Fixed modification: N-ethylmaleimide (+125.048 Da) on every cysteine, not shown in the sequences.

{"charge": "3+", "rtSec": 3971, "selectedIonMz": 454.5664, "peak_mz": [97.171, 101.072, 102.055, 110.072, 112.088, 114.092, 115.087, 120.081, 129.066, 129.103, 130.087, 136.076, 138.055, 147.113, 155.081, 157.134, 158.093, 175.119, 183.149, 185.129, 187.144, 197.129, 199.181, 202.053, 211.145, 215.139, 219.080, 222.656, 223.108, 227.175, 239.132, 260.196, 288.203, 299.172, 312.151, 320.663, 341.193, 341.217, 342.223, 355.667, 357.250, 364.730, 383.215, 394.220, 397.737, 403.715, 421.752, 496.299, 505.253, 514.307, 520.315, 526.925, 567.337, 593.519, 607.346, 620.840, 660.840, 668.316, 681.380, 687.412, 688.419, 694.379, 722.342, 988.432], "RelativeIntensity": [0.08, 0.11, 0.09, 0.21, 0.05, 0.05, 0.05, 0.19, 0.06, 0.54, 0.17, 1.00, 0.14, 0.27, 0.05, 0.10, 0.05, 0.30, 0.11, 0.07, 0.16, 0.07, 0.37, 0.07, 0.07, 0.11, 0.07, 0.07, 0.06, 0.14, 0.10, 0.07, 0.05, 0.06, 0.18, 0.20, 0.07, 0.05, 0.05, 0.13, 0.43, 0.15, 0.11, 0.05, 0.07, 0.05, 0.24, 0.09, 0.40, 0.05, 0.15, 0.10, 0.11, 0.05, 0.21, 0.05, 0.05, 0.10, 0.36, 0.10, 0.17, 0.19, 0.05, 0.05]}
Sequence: YRGQYSSYPIK
Chance of being right: 0.99
Formula: C63H92N16O18
Precursor mass error: -0.1 ppm
Measured neutral mass: 1360.677 Da
Residues the ladder does not order: Y1-Q4
Ions assigned:
immonium Q	101.07
immonium R-NH3	112.09
y1-H2O	129.10
y1-NH3	130.09
immonium Y	136.08
y1	147.11
y2	260.20
y3	357.25
b4	505.25
y4	520.32
y5	607.35
b5	668.32
y6	694.38

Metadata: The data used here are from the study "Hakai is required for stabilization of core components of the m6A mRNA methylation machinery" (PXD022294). Derived from Drosophila melanogaster. The sample was digested using trypsin. Instrument: Q Exactive Plus, HCD.